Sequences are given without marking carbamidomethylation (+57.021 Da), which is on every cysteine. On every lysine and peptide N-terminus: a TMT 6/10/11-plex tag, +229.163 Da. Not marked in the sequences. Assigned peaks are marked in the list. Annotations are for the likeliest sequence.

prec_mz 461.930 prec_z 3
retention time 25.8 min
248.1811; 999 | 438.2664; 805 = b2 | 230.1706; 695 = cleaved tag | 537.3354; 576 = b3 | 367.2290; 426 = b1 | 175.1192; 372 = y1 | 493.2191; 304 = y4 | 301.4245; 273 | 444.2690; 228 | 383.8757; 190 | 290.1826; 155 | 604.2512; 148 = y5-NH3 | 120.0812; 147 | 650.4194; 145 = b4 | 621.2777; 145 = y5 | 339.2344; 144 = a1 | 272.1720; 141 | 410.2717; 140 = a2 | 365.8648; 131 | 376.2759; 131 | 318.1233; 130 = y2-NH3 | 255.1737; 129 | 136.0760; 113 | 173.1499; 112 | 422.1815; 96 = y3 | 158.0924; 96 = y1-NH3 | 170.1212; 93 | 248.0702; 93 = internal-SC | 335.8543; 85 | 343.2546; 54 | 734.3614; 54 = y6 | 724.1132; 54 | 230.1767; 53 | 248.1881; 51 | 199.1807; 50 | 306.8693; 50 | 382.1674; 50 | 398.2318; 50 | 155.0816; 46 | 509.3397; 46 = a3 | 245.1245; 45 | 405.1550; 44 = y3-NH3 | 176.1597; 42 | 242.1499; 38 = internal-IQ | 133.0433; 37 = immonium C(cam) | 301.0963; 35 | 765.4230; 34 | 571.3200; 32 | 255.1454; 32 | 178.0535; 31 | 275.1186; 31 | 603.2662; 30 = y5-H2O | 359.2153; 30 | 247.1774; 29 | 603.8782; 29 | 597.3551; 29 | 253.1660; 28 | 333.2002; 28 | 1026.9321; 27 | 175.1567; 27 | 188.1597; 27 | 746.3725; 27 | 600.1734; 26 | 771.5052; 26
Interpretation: HAVLIQASCR
ID confidence: near certain
Modifications: only the fixed ones; Share of listed intensity explained: 53%; Bond coverage: 8 of 9; From protein: Molybdenum cofactor biosynthesis protein 1 (Mocs1, Q5RKZ7)

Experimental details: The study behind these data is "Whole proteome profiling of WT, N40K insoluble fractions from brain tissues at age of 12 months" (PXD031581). Sample origin: Mus musculus. The sample: run type: fraction series; material: hippocampus; time: 12 months of age; extract: RIPA-insoluble fraction (8 M urea, 2% SDS); tmt mix: wild type and N40K transgenic; fraction: 15. Protease for the digest: trypsin. Instrument used: Q Exactive HF. Fragmentation used: HCD.